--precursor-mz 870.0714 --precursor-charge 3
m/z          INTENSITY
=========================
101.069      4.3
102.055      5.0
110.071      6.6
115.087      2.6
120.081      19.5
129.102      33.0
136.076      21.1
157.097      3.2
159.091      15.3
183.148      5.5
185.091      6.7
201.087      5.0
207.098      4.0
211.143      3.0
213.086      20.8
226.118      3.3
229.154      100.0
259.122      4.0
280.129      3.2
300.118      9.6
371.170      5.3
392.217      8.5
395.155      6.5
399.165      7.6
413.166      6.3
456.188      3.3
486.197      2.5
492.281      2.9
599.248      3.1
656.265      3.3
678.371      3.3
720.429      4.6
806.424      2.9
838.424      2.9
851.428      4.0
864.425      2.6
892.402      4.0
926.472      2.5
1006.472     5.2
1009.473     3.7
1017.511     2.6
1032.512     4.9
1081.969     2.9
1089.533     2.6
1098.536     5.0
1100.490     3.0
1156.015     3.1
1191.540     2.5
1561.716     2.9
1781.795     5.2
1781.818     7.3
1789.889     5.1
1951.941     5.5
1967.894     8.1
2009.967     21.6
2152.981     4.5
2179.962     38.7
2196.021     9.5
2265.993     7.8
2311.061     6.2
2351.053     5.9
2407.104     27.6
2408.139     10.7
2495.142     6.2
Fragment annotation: 229.154: y2 | 392.217: y3 | 720.429: y6 | 1789.889: y15 | 2009.967: y17 | 2196.021: y18 | 1098.536: y18^2 | 2311.061: y19 | 2408.139: y20 | 2495.142: y21 | 201.087: b2 | 413.166: b4 | 599.248: b5 | 656.265: b6 | 211.143: y2-H2O | 1089.533: y18-H2O^2 | 280.129: b3-H2O | 395.155: b4-H2O | 1100.490: b19-NH3^2 | 157.097: int(SP-CO) | 185.091: int(SP) | 213.086: int(PD) | 300.118: int(SPD) | 399.165: int(PDW) | 456.188: int(PDWG) | 486.197: int(SPDW) | 492.281: int(SKLY) | 101.069: Q immonium | 102.055: E immonium | 136.076: Y immonium | 159.091: W immonium
Putative IDs:
#1 [Acetyl]-ASPDWGYDDKNGPEQWSKLYPI, probability 90%
Modifications: acetylation on the N-terminus
Theoretical neutral mass: 2607.1918 Da
Precursor mass error: +0.2 ppm
Bonds covered: 10 of 21
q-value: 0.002
Protein: Carbonic anhydrase 1 (CA1, P00915)
Measured neutral mass: 2607.192 Da

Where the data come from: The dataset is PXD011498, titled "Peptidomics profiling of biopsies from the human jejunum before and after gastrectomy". Species sampled: Homo sapiens. Sample conditions: material: jejunum biopsy tissue; extract: peptides, guanidine HCl homogenate, acetonitrile precipitation, HLB solid phase extraction, reduced and alkylated. Protease treatment was omitted before the peptides were measured. Acquisition was done on Q Exactive.